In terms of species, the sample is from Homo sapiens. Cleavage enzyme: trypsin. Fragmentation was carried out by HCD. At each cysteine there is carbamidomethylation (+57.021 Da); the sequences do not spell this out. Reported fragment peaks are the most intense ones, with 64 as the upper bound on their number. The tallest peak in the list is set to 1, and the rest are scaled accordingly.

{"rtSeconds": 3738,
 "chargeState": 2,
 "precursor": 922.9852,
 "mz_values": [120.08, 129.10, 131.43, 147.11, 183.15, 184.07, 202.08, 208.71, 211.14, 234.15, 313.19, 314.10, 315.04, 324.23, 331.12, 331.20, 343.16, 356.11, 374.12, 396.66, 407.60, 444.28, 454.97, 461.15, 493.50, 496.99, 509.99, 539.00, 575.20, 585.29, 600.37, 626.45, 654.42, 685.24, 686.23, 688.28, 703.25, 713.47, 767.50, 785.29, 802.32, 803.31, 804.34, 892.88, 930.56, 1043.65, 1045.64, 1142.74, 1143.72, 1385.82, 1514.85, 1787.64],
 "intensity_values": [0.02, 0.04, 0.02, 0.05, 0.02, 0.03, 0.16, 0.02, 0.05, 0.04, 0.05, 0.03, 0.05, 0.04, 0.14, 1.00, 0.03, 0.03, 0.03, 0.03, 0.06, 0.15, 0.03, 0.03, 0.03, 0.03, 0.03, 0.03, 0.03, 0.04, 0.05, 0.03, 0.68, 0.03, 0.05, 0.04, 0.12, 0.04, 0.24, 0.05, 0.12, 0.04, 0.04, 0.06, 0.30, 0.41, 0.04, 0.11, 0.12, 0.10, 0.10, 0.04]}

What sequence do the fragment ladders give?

For precursor m/z 922.9852 and charge 2+: neutral mass 1843.956 Da.

Here is the y series, read from the C-terminus and starting from water plus a proton (19.018):
y1 147.11: +128.09 = K
y2 234.15: +87.04 = S
y3 331.20: +97.05 = P
y4 444.28: +113.08 = L/I
y6 654.42: +210.14 = a gap (could be L/I + P, in either order)
y7 767.50: +113.08 = L/I
y8 930.56: +163.06 = Y
y9 1043.65: +113.09 = L/I
y10 1142.74: +99.09 = V
y12 1385.82: +243.08 = a gap (could be D + Q, or E + N, in either order)
y13 1514.85: +129.03 = E
Last y -> MH+ (whole peptide): 330.11 = residues left unassigned

With a proton (1.007) as the starting point, the b ladder from the N-terminus reads:
b2 202.08: +201.07 = a gap (could be N + S, in either order)
b3 331.12: +129.04 = E
b5 575.20: +244.08 = a gap (could be D + E, or M(+15.99) + P, in either order)
b6 703.25: +128.05 = Q
b7 802.32: +99.07 = V

Given the precursor mass, the b ion at 575.20 and the y ion at 1385.82 break bonds that are 115.05 apart: D

Sequence with mass gaps: <201.07>EEDQVLYL<210.14>LPSK. L is written for L/I.

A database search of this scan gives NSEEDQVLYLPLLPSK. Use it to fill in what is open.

Gap 201.07 -> NS (201.075)
Gap 210.14 -> PL (210.137)
The peptide's calculated mass is 1843.957 Da.

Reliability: 99%
Annotated peaks:
ion	m/z
y3	331.20
y6	654.42
y9	1043.65
y8	930.56
y7	767.50
b2	202.08
y4	444.28
b3	331.12
b7	802.32
b6	703.25
y10	1142.74
y12	1385.82
y13	1514.85
y3-H2O	313.19
b6-NH3	686.23
internal LP	211.14
y1	147.11
b7-NH3	785.29
y1-H2O	129.10
internal LPL	324.23
y2	234.15
internal DQV	343.16
internal EED-H2O	356.11
internal SEED	461.15
b5	575.20
b3-NH3	314.10
b2-H2O	184.07
b6-H2O	685.24
internal EED	374.12
internal LP-CO	183.15